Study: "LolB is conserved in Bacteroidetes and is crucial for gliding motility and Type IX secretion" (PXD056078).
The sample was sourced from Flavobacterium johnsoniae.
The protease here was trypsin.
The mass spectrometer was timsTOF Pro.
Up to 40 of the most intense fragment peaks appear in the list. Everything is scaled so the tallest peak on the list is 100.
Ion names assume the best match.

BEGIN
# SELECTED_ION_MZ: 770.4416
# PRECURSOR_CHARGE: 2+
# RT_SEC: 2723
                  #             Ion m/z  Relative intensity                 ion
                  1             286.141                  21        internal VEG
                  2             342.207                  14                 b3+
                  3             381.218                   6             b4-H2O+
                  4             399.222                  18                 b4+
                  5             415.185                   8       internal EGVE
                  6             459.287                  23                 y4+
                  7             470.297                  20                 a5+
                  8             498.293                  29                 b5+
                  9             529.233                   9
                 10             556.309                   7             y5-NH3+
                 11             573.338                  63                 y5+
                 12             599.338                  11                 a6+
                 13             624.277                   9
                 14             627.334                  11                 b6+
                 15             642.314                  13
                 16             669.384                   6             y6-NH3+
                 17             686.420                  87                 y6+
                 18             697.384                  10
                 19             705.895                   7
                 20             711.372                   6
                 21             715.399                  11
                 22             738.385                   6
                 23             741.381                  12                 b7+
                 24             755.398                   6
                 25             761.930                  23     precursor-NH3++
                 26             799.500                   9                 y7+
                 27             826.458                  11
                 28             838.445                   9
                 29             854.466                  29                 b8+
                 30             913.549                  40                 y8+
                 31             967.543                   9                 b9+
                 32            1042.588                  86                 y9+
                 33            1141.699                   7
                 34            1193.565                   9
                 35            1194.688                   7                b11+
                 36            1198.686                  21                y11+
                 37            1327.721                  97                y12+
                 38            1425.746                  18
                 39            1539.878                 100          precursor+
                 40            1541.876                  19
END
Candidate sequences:
- LVEGVENILNLQAK (prob. 99%)
Calculated monoisotopic mass: 1538.8668 Da; Precursor error: +1.2 ppm; Bonds covered: 10 of 13; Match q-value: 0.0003; Protein match: Ferritin (SAMN05444388_109126, A0A1M5S586); Position in protein: 11-24; Organism: Flavobacterium johnsoniae; Measured neutral mass: 1538.869 Da; Termini: one end was not made by the enzyme; Residues the ladder does not order: L1-V2, Q12-K14